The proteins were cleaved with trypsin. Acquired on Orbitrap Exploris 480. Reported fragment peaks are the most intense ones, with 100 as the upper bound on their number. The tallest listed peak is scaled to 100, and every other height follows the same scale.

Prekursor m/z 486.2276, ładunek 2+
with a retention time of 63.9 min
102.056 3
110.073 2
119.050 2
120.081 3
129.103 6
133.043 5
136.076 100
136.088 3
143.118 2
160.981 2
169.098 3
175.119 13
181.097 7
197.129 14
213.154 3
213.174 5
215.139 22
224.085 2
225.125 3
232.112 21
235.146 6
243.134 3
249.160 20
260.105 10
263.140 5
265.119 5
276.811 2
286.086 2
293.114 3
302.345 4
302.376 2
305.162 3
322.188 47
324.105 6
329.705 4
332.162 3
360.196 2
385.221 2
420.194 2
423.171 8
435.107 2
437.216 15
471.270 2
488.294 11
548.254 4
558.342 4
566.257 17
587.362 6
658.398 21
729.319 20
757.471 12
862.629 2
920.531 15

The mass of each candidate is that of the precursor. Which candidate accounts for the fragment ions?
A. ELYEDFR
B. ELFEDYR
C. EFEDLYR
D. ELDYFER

Best fit: A

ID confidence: confident, 99%
Assignments: 136.076: imm. Y; 322.188: y2; 215.139: a2; 729.319: y5; 566.257: y4; 437.216: y3; 175.119: y1; 265.119: int YE-28; 225.125: b2-18; 293.114: int YE; 102.056: a1; 305.162: y2-17; 243.134: b2; 120.081: imm. F
Likely co-fragmented peptide: LYC[+57.0215]VYVAVGQKR/3 at m/z 485.93, with 488.294: y4; 587.362: y5; 658.398: y6; 757.471: y7; 920.531: y8